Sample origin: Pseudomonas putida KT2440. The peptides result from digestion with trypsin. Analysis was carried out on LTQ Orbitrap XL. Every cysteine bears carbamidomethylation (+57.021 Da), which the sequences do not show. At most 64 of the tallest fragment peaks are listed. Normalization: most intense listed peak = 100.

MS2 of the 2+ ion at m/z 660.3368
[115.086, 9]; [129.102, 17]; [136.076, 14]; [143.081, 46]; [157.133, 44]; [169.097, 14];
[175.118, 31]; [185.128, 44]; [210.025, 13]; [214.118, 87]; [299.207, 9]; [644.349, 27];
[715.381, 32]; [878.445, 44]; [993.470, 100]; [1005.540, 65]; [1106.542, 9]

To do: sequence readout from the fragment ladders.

The neutral mass of the precursor (m/z 660.3368, 2+) is 1318.659 Da.

Series: y; read from: C-terminus; start: water plus a proton (19.018):
y1 175.118: +156.100 = R
y ion 644.349: +469.231 = a gap that this step does not resolve
y ion 715.381: +71.032 = A
y ion 878.445: +163.064 = Y
y ion 993.470: +115.025 = D
From the end of the y ladder to the whole peptide (MH+): 326.20 = a gap that this step does not resolve

Start at 1.007 (a proton) and follow the b series from the N-terminus:
b2 143.081: +142.074 = a gap consistent with A + A
b3 214.118: +71.037 = A

Between the cleavages of b 214.118 and y 993.470, by the precursor mass: 113.09 = L/I

Combined: <gap 142.074>ALDYA<gap 469.231>R. These steps give only the mass of each gap. Any L could be I.

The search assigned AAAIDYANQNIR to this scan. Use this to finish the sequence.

142.074: AA, 142.074 by calculation
469.231: NQNI, 469.228 by calculation
Total: 1318.663 Da calculated, 1318.659 Da from the precursor.

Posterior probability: 99%
Peak assignments: {"y8": 993.470, "b3": 214.118, "b2": 143.081, "y7": 878.445, "int(AI-CO)": 157.133, "int(AI)": 185.128, "y6": 715.381, "y1": 175.118, "y5": 644.349, "immonium Y": 136.076, "a2": 115.086}